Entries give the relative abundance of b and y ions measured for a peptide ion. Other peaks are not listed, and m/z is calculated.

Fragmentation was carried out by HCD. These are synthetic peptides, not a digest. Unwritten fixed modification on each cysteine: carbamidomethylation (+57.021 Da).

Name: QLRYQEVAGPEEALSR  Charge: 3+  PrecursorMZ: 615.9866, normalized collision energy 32
(175.119, 12) "y1",
(262.151, 9) "y2",
(345.190, 3) "b5++",
(375.235, 10) "y3",
(398.251, 4) "b3",
(401.209, 94) "y7++",
(409.711, 30) "b6++",
(429.719, 10) "y8++",
(446.272, 38) "y4",
(459.246, 8) "b7++",
(465.238, 3) "y9++",
(561.314, 9) "b4",
(575.315, 45) "y5",
(689.373, 12) "b5",
(704.357, 44) "y6",
(801.410, 93) "y7",
(802.905, 3) "y14++",
(818.416, 100) "b6",
(858.432, 96) "y8",
(859.447, 22) "y15++",
(917.484, 26) "b7",
(929.469, 94) "y9",
(988.521, 34) "b8",
(1028.537, 10) "y10",
(1045.542, 35) "b9"

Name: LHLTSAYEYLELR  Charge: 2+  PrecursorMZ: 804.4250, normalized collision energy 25
(175.119, 8) "y1",
(251.150, 100) "b2",
(288.203, 9) "y2",
(364.234, 45) "b3",
(417.246, 6) "y3",
(465.282, 13) "b4",
(552.314, 4) "b5",
(623.351, 9) "b6",
(693.393, 6) "y5",
(747.883, 26) "y12++",
(786.414, 9) "b7",
(822.436, 8) "y6",
(985.499, 15) "y7",
(1056.536, 13) "y8",
(1143.568, 23) "y9",
(1244.616, 51) "y10",
(1320.647, 6) "b11",
(1357.700, 72) "y11"

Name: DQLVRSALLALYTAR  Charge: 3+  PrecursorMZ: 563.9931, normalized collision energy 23
(175.119, 3) "y1",
(244.093, 16) "b2",
(246.156, 5) "y2",
(255.637, 3) "y4++",
(312.179, 11) "y5++",
(347.204, 24) "y3",
(347.698, 8) "y6++",
(350.193, 2) "b6++",
(357.177, 5) "b3",
(385.711, 8) "b7++",
(404.240, 8) "y7++",
(442.253, 28) "b8++",
(460.782, 1) "y8++",
(498.795, 45) "b9++",
(510.267, 100) "y4",
(534.314, 58) "b10++",
(590.856, 15) "b11++",
(612.346, 2) "b5",
(617.867, 5) "y11++",
(623.351, 70) "y5",
(667.401, 13) "y12++",
(694.388, 69) "y6",
(722.912, 2) "b13++",
(723.943, 37) "y13++",
(770.416, 17) "b7",
(807.472, 19) "y7",
(883.500, 48) "b8",
(920.556, 4) "y8",
(996.584, 15) "b9",
(1067.621, 26) "b10",
(1180.705, 3) "b11"

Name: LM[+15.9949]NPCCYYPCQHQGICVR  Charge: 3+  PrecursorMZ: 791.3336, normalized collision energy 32
(175.119, 16) "y1",
(261.127, 91) "b2",
(274.187, 2) "y2",
(375.170, 48) "b3",
(434.218, 20) "y3",
(435.224, 9) "y7++",
(472.222, 2) "b4",
(547.302, 2) "y4",
(579.269, 3) "y9++",
(604.324, 40) "y5",
(627.795, 100) "y10++",
(709.327, 33) "y11++",
(732.382, 34) "y6",
(790.858, 15) "y12++",
(869.441, 28) "y7",
(870.874, 33) "y13++",
(950.889, 24) "y14++",
(955.347, 2) "b7",
(997.500, 14) "y8",
(999.416, 99) "y15++",
(1056.437, 30) "y16++",
(1157.530, 7) "y9",
(1254.583, 90) "y10",
(1417.646, 16) "y11",
(1740.740, 2) "y13"

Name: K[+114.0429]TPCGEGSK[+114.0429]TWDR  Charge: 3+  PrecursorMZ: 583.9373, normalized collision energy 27
(175.119, 5) "y1",
(290.146, 3) "y2",
(344.193, 19) "b2",
(410.209, 4) "y5++",
(453.725, 4) "y6++",
(476.225, 9) "y3",
(482.236, 8) "y7++",
(575.268, 8) "y9++",
(577.273, 18) "y4",
(587.269, 1) "b9++",
(601.276, 1) "b4",
(637.793, 2) "b10++",
(655.283, 6) "y10++",
(658.298, 2) "b5",
(703.810, 100) "y11++",
(754.333, 9) "y12++",
(787.340, 4) "b6",
(788.346, 5) "b12++",
(819.411, 6) "y5",
(844.362, 2) "b7",
(906.443, 3) "y6",
(931.394, 3) "b8",
(963.464, 9) "y7",
(1149.528, 5) "y9"

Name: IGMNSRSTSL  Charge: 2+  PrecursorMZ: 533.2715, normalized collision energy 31
(132.102, 8) "y1",
(171.113, 11) "b2",
(219.134, 10) "y2",
(448.219, 1) "y8++",
(563.315, 4) "y5",
(650.347, 13) "y6",
(659.329, 2) "b6",
(746.361, 3) "b7",
(764.390, 39) "y7",
(847.409, 6) "b8",
(895.430, 24) "y8",
(934.441, 7) "b9",
(952.452, 100) "y9"

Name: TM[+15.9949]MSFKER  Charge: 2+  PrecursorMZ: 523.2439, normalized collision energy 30
(175.119, 14) "y1",
(249.090, 38) "b2",
(304.162, 6) "y2",
(333.682, 3) "y5++",
(380.131, 4) "b3",
(399.202, 14) "y6++",
(432.257, 9) "y3",
(472.720, 21) "y7++",
(579.325, 16) "y4",
(666.357, 48) "y5",
(797.397, 100) "y6",
(944.433, 2) "y7"

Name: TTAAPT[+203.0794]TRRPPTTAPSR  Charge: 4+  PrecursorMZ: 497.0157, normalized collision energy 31
(203.103, 4) "b2",
(547.629, 6) "y13+++",
(571.308, 12) "y14+++",
(580.307, 2) "b9++",
(594.987, 100) "y15+++",
(628.669, 30) "y16+++",
(632.336, 5) "y6"

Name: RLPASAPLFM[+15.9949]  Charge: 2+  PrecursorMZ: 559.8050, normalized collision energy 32
(166.053, 100) "y1",
(270.192, 6) "b2",
(298.679, 2) "b6++",
(313.122, 81) "y2",
(347.206, 9) "b7++",
(426.206, 2) "y3",
(438.282, 4) "b4",
(523.258, 31) "y4",
(525.314, 9) "b5",
(594.296, 2) "y5",
(596.352, 75) "b6",
(693.404, 3) "b7",
(806.488, 95) "b8",
(849.417, 2) "y8",
(953.557, 47) "b9"

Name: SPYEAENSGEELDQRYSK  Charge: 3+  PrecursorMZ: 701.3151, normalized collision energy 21
(147.113, 2) "y1",
(185.092, 28) "b2",
(234.145, 1) "y2",
(341.188, 16) "y5++",
(348.155, 19) "b3",
(398.701, 2) "y6++",
(455.243, 4) "y7++",
(477.198, 23) "b4",
(519.764, 3) "y8++",
(548.235, 11) "b5",
(612.796, 4) "y10++",
(656.312, 5) "y11++",
(677.278, 5) "b6",
(681.368, 3) "y5",
(713.334, 20) "y12++",
(777.855, 37) "y13++",
(791.321, 1) "b7",
(796.395, 3) "y6",
(813.374, 100) "y14++",
(853.369, 1) "b15++",
(877.895, 64) "y15++",
(959.427, 81) "y16++",
(978.416, 3) "b17++",
(1007.953, 2) "y17++",
(1064.417, 2) "b10",
(1421.570, 4) "b13"

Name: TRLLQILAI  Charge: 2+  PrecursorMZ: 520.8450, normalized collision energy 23
(132.102, 27) "y1",
(203.139, 65) "y2",
(306.695, 7) "b5++",
(316.223, 9) "y3",
(363.237, 34) "b6++",
(419.779, 59) "b7++",
(429.307, 3) "y4",
(455.298, 49) "b8++",
(484.324, 4) "b4",
(557.366, 2) "y5",
(612.383, 26) "b5",
(725.467, 84) "b6",
(838.551, 100) "b7",
(909.588, 57) "b8"

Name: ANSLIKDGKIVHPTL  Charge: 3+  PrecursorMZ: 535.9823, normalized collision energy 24
(132.102, 14) "y1",
(186.087, 36) "b2",
(273.119, 14) "b3",
(330.202, 64) "y3",
(432.769, 86) "y8++",
(467.261, 7) "y4",
(554.330, 14) "y10++",
(566.330, 7) "y5",
(610.872, 21) "y11++",
(638.872, 93) "b12++",
(667.414, 29) "y12++",
(679.414, 14) "y6",
(710.930, 100) "y13++",
(742.409, 50) "b7",
(767.951, 14) "y14++"